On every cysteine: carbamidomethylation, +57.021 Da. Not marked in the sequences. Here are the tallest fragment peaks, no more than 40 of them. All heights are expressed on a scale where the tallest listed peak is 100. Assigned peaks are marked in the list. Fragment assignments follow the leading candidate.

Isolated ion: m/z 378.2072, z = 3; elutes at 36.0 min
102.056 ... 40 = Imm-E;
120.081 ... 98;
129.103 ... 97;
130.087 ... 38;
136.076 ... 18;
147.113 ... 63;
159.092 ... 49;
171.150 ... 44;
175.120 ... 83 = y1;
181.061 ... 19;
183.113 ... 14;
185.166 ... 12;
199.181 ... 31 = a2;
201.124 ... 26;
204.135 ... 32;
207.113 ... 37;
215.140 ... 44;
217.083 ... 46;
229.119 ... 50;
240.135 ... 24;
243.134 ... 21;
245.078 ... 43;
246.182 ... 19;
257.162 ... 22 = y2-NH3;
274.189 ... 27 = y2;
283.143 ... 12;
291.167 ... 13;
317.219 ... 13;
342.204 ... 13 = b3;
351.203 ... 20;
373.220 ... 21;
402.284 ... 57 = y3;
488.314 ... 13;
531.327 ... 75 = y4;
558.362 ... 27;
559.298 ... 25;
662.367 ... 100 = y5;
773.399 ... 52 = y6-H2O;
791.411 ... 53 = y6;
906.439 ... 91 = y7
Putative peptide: LLDEMEKVR
Assignment confidence: 99%
Elemental formula: C48H85N13O16S
Calculated mass: 1131.5958 Da
Error: +3.5 ppm
Matched intensity: 41%
Protein: Treponemal membrane protein A (HMPREF9195_01440, A0AA87NPU8)
Position in protein: 56-64
Order not shown by the fragments: none

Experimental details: Recorded for this sample: organism: Treponema sp. T19; material: cell pellet. The proteins had been digested by trypsin. Data were collected on Q Exactive.